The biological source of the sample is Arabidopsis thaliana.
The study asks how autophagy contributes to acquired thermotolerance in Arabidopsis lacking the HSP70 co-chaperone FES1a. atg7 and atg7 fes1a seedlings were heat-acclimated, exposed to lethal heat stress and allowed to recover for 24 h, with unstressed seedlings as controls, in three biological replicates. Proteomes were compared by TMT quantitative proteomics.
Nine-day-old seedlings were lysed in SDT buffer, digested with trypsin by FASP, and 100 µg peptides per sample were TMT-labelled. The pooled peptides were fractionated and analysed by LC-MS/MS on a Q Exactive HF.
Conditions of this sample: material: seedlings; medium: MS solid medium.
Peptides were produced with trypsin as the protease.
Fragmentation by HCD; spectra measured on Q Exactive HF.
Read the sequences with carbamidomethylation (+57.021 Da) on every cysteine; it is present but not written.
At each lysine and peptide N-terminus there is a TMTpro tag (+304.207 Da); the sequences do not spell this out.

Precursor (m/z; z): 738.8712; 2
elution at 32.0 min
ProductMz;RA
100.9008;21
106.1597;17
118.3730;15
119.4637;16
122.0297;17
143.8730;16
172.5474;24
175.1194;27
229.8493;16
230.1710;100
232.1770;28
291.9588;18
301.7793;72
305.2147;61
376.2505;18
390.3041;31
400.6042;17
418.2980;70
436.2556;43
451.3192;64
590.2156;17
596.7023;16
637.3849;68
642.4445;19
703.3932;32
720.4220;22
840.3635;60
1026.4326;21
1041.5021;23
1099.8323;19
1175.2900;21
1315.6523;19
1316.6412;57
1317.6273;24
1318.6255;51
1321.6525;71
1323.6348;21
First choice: MECDGEK, probability 0.70
What each peak is: 637.38 y3, 451.32 y1, 305.21 whole tag, 840.36 b4, 436.26 b1, 1041.50 y6, 1026.43 b6